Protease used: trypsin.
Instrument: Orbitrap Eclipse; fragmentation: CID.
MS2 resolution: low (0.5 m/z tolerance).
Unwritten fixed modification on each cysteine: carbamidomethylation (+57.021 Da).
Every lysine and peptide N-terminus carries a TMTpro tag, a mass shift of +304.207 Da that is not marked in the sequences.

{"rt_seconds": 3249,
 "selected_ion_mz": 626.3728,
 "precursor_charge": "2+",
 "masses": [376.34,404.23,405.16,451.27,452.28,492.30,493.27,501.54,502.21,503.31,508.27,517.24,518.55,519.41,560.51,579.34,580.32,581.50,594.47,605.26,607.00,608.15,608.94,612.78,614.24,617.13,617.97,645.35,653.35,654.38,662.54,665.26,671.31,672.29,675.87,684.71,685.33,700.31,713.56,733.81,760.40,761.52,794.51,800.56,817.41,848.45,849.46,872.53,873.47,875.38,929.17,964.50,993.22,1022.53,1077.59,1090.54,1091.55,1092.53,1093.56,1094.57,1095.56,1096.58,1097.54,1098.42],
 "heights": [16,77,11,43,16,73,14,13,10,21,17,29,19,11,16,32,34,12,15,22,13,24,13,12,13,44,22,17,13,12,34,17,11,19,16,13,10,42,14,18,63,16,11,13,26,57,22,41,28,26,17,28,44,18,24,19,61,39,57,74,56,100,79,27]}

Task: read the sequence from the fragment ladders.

Precursor m/z 626.3728, charge 2+, neutral mass 1250.731 Da.

b series from the N-terminal end, starting value H+ (1.007):
b1 404.23: +403.22 = V with the terminal +304.21
b2 503.31: +99.08 = V
b4 760.40: +257.09 = maybe A + W, or C(+57.02) + P, or E + Q, or R + T; order not shown
b5 817.41: +57.01 = G
b6 964.50: +147.09 = F
b7 1077.59: +113.09 = L/I
What is left from the last b ion to MH+ less water: 156.14 = R

That gives VV<257.09>GFLR; these steps do not settle the rest. L = Leu or Ile.

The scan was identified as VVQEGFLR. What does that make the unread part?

- QE: calculated 257.101, observed 257.09
Its calculated mass is 1250.731 Da, and the precursor gives 1250.731.

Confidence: secure
Assigned peaks: y4 = 492.30, y7 = 848.45, b1 = 404.23, b2 = 503.31, b4 = 760.40, b5 = 817.41, b6 = 964.50, b7 = 1077.59, a1 = 376.34, precursor-H2O 2+ = 617.13, b1 M+1 = 405.16, y4 M+1 = 493.27, b4 M+1 = 761.52, y7 M+1 = 849.46